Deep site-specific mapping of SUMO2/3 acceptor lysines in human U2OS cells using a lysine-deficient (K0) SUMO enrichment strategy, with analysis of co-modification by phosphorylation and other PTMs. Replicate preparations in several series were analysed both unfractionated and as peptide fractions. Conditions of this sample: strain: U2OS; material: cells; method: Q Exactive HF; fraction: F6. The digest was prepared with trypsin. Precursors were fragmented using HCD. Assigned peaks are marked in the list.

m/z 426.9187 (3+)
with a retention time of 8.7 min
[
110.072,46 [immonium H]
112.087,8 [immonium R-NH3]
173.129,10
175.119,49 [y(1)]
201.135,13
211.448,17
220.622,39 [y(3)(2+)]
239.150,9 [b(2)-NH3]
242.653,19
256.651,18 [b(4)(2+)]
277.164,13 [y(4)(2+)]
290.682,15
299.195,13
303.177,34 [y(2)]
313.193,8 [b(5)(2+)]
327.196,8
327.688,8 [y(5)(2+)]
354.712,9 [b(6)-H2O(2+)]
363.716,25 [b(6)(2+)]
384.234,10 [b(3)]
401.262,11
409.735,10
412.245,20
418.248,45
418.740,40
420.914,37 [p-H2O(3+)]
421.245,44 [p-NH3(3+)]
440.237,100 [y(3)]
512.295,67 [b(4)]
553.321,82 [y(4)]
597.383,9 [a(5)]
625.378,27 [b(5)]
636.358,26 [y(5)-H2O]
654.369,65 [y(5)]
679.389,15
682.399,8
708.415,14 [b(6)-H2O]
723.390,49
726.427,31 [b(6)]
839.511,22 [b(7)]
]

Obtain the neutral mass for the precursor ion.
Computed: 1277.734 Da. Method: (m/z − 1.00728) × 3.

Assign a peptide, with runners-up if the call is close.
VRQQLTLHQR, very strong, 99%

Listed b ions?
b3, b4, b5, b6 and b7.